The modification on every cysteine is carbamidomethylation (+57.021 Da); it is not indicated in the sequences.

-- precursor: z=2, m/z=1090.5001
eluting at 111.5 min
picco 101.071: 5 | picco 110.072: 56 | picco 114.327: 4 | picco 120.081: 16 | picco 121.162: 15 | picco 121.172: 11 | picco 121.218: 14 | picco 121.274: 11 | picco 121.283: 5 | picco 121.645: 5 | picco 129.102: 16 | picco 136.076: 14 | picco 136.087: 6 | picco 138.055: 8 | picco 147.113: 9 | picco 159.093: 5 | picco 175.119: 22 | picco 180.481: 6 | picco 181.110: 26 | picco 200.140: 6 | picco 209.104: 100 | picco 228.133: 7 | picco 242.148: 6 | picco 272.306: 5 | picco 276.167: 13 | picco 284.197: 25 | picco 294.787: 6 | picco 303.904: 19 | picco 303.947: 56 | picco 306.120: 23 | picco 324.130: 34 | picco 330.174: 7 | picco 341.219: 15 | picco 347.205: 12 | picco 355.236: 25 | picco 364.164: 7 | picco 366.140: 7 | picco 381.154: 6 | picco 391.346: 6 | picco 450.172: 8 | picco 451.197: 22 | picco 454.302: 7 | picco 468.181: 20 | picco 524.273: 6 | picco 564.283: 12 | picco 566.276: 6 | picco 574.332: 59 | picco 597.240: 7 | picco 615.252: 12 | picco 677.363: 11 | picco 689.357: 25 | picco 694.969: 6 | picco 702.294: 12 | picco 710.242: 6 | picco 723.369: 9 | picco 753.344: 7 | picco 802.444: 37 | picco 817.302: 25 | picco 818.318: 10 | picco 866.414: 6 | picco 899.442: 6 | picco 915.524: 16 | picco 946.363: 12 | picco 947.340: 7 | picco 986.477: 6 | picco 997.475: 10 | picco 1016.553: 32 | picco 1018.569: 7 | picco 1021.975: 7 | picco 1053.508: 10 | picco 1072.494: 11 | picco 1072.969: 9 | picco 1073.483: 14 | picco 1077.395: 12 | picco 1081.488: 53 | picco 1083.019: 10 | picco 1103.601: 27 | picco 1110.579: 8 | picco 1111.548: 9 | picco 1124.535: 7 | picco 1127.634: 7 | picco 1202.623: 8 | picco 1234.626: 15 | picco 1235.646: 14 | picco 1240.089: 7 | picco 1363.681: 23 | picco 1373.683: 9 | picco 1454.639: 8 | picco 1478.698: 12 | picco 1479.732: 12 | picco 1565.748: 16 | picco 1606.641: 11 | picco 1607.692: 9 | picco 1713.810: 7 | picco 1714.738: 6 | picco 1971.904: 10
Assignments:
175.119: y_1 +R
276.167: y_2 +T
347.205: y_3 +A
574.332: y_5 +NL
689.357: y_6 +D
802.444: y_7 +L
915.524: y_8 +I
1016.553: y_9 +T
1103.601: y_10 +S
1234.626: y_11 +M
1363.681: y_12 +E
1478.698: y_13 +D
1565.748: y_14 +S
1971.904: y_18
1021.975: y_19++ +A
209.104: b_2 +HA
324.130: b_3 +D
381.154: b_4 +G
468.181: b_5 +S
615.252: b_6 +F
702.294: b_7 +S
817.302: b_8 +D
946.363: b_9 +E
1077.395: b_10 +M
1606.641: b_15
330.174: y_3-NH3
306.120: b_3-H2O
450.172: b_5-H2O
597.240: b_6-H2O
181.110: a_2
1081.488: precursor-H2O++
200.140: internal NL-CO
228.133: internal NL
110.072: Imm-H
120.081: Imm-F
Candidate: HADGSFSDEMSTILDNLATR
P(correct): 99%
Not ruled out: n/a
Modified residues: none
Formula: C90H142N26O35S
Calculated monoisotopic mass: 2178.9852 Da
Error: +0.2 ppm
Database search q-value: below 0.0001
Order not shown by the fragments: N16-L17

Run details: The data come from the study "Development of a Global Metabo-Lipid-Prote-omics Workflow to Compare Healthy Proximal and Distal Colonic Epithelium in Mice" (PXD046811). organism=Mus musculus. The sample: genotype: wild type; health: healthy. The peptides result from digestion with trypsin. Instrument = Q Exactive HF-X; fragmentation = HCD.